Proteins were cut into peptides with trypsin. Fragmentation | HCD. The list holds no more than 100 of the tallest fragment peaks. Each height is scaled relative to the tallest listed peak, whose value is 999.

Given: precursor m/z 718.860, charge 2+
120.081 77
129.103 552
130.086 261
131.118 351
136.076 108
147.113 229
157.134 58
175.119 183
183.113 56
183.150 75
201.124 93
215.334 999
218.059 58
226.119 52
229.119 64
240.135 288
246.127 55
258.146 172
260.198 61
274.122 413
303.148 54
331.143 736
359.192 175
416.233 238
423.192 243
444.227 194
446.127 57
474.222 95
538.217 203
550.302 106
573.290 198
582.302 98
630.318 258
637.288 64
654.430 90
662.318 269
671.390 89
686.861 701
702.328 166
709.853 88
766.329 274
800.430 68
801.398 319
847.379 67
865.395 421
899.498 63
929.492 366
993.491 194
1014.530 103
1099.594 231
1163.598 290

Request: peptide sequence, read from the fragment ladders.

The precursor is at m/z 718.860, its charge is 2+, and its neutral mass is 1435.705 Da.

y ladder from the C-terminus, baseline water + proton = 19.018:
y1 147.113: +128.095 = K
y3 423.192: +276.079 = a gap that fits E + M(+15.99) (order open)
y4 538.217: +115.025 = D
y5 637.288: +99.071 = V
y6 766.329: +129.041 = E
y7 865.395: +99.066 = V
y8 993.491: +128.096 = K
y10 1163.598: +170.107 = a gap that fits A + V, or G + L/I (order open)
Interval from the last y ion to the full peptide (MH+): 273.11 = a gap that fits C(+57.02) + L/I, or S + W (order open)

b series read N-terminus first; origin at a proton (1.007):
b2 274.122: +273.115 = a gap that fits C(+57.02) + L/I, or S + W (order open)
b3 331.143: +57.021 = G
b4 444.227: +113.084 = L/I
b6 671.390: +227.163 = a gap that fits K + V (order open)
b7 800.430: +129.040 = E
b8 899.498: +99.068 = V
b9 1014.530: +115.032 = D
Subtract the last b ion from the whole peptide (MH+, less water): 404.17 = residues not identified by this step

So far the sequence reads {273.115}GLKVEVD{276.079}K, with masses in place of the unread parts. L is written for L/I.

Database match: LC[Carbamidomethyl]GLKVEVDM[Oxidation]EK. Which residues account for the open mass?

273.115: LC[Carbamidomethyl], 273.115 by calculation
276.079: M[Oxidation]E, 276.078 by calculation
Its calculated mass is 1435.705 Da, and the precursor gives 1435.705.

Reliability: very strong, 99%
Fragment annotation: 129.103 is y1-H2O; 130.086 is y1-NH3; 147.113 is y1; 201.124 is int. VE-CO; 218.059 is int. C[Carbamidomethyl]G; 229.119 is int. VE; 246.127 is a2; 258.146 is y2-H2O; 274.122 is b2; 303.148 is a3; 331.143 is b3; 359.192 is y3-CH4SO; 416.233 is a4; 423.192 is y3; 444.227 is b4; 474.222 is y4-CH4SO; 538.217 is y4; 550.302 is y10-CH4SO²⁺; 573.290 is y5-CH4SO; 582.302 is y10²⁺; 630.318 is y11-CH4SO²⁺; 637.288 is y5; 662.318 is y11²⁺; 671.390 is b6; 686.861 is parent-CH4SO²⁺; 702.328 is y6-CH4SO; 709.853 is parent-H2O²⁺; 766.329 is y6; 800.430 is b7; 801.398 is y7-CH4SO; 847.379 is y7-H2O; 865.395 is y7; 899.498 is b8; 929.492 is y8-CH4SO; 993.491 is y8; 1014.530 is b9; 1099.594 is y10-CH4SO; 1163.598 is y10